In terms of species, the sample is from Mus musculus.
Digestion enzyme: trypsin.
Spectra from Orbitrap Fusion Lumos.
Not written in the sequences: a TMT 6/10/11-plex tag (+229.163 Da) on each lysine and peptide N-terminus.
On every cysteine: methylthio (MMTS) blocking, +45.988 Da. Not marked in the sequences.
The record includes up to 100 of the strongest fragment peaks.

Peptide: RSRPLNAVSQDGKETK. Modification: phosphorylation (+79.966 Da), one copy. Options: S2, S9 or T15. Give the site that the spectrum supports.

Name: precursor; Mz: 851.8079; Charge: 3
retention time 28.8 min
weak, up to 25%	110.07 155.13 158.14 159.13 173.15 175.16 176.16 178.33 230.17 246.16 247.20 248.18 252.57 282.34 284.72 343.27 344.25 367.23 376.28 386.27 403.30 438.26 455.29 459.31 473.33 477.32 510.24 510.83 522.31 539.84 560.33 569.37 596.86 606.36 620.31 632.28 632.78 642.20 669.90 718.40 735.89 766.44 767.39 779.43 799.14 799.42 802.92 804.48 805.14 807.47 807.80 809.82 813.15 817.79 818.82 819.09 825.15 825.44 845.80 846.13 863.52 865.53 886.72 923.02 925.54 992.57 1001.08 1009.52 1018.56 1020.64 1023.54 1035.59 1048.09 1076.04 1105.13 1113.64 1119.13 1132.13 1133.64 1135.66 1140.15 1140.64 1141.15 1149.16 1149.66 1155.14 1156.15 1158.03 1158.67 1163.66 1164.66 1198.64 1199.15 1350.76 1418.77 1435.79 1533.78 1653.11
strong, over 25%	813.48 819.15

The answer is S2, corresponding to RS(+79.97)RPLNAVSQDGKETK. The assignment to S2 agrees with y13 2+ at 923.02, y14 2+ at 1001.08 and y8 at 1350.76, while the assignment to S9 does not. The fragment evidence, y5 2+ at 510.83, y14 2+ at 1001.08 and y5 at 1020.64, agrees with S2 but not with T15.

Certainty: 90%
Runners-up: RSRPLNAVS(+79.97)QDGKETK (5%)
Peaks accounted for (first sequence): 819.15 is precursor-H3PO4 3+, 230.17 is intact tag, 510.83 is y5 2+, 1020.64 is y5, 718.40 is b11-H3PO4 2+, 846.13 is precursor-NH3 3+, 1035.59 is y15-H3PO4 2+, 376.28 is y1, 1435.79 is b11-H3PO4, 1001.08 is y14 2+, 386.27 is b1, 1135.66 is y6, 845.80 is precursor-H2O 3+, 923.02 is y13 2+, 1533.78 is b11, 455.29 is b2-H3PO4, 767.39 is b11 2+, 1350.76 is y8, 477.32 is y2, 596.86 is b9-H3PO4 2+, 459.31 is y2-H2O, 606.36 is y3, 925.54 is b13-H3PO4 2+, 992.57 is y14-NH3 2+